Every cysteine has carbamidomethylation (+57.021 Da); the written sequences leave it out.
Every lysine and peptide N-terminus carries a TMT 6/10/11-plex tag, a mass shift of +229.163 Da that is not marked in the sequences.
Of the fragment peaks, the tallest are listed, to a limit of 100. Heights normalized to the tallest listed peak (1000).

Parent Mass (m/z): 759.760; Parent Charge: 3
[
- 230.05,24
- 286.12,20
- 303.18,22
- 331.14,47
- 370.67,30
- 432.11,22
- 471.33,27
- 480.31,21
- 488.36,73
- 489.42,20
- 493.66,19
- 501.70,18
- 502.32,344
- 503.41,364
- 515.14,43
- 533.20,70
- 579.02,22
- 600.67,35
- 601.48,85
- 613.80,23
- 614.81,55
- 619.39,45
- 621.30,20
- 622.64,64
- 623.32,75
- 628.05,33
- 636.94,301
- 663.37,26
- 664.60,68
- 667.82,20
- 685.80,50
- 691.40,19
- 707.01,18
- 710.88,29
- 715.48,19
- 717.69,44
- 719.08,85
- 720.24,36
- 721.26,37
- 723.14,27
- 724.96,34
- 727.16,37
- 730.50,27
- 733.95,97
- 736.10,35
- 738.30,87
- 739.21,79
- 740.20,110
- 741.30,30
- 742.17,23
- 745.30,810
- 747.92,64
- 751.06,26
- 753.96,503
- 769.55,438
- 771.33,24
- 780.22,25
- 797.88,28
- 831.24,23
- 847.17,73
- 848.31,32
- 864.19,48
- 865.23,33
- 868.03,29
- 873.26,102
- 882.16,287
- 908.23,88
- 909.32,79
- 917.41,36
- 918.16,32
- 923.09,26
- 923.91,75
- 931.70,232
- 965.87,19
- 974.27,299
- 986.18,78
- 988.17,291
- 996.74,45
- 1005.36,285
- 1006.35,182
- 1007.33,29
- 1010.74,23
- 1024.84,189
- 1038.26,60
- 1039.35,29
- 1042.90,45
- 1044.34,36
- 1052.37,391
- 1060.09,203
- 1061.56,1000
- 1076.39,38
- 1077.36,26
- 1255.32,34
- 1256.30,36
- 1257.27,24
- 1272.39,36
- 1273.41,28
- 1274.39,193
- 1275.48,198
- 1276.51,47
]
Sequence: TTTWQRPTAPPAPQVLQR
Conf.: 99%
PTMs: only the fixed ones
Elemental formula: C99[13C]4H166N29[15N]O28
Theoretical neutral mass: 2276.2592 Da
Bond coverage: 14 of 17
Protein: E3 ubiquitin-protein ligase HECW2 (Hecw2, Q6I6G8)
Measured neutral mass: 2276.258 Da
Order taken from the database: P7-T8, P13-Q14, L16-Q17
Assignments:
  740.20 y6
  908.23 y8
  1005.36 y9
  503.41 y9^2+
  1076.39 y10
  1274.39 y12
  974.27 y17^2+
  432.11 b2
  533.20 b3
  719.08 b4
  847.17 b5
  502.32 b6^2+
  601.48 b8^2+
  1272.39 b9
  636.94 b9^2+
  733.95 b11^2+
  769.55 b12^2+
  882.16 b14^2+
  931.70 b15^2+
  1052.37 b17^2+
  988.17 b16^2+ or y9-17
  720.24 b4 isotope
  741.30 y6 isotope
  848.31 b5 isotope
  1006.35 y9 isotope
  1077.36 y10 isotope
  1273.41 b9 isotope

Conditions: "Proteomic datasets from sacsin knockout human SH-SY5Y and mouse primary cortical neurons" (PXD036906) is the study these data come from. Organism: Mus musculus. Cleavage enzyme: trypsin. Note that fragmentation was by CID. Low-resolution MS/MS; allow 0.5 m/z on fragment masses.